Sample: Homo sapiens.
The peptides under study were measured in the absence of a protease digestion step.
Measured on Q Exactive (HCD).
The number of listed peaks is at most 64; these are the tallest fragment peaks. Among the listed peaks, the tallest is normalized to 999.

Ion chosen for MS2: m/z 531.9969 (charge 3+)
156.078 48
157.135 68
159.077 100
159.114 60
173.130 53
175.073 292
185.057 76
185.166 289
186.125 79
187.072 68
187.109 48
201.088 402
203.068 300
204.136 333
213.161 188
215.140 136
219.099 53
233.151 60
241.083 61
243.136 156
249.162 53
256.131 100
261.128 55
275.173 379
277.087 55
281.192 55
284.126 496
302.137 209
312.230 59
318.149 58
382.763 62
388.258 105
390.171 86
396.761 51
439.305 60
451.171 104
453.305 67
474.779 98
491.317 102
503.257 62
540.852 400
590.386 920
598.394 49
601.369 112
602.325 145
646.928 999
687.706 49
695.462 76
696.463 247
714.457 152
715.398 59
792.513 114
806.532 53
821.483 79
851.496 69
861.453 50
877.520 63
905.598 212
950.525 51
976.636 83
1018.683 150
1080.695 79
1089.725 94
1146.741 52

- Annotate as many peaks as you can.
  - 646.928: y12++
- 590.386: y11++
- 284.126: b3-H2O+
- 540.852: y10++
- 275.173: y3+
- 204.136: y2+
- 203.068: b2+
- 175.073: a2+
- 185.166: int(VI-CO)
- 696.463: y13++
- 302.137: b3+
- 213.161: int(VI)
- 388.258: y4+
- 491.317: y9++
- 186.125: y2-H2O+
- 1080.695: y10+
- 185.057: b2-H2O+
- 312.230: int(VIV)
- 598.394: y6+
- 187.109: y2-NH3+

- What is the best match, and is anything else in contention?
  DSVIVVLRNPLIAGK, probability 99%

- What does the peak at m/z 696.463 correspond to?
  The annotation at m/z 696.463 is y13++, which stands for the last 13 residues (VIVVLRNPLIAGK), charge 2+.

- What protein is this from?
  Small nuclear ribonucleoprotein Sm D2 (SNRPD2, P62316), residues 104 to 118.

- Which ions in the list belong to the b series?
  b2 and b3.

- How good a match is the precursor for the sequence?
  The mass error is +4.7 ppm, as the calculated m/z is 531.9944.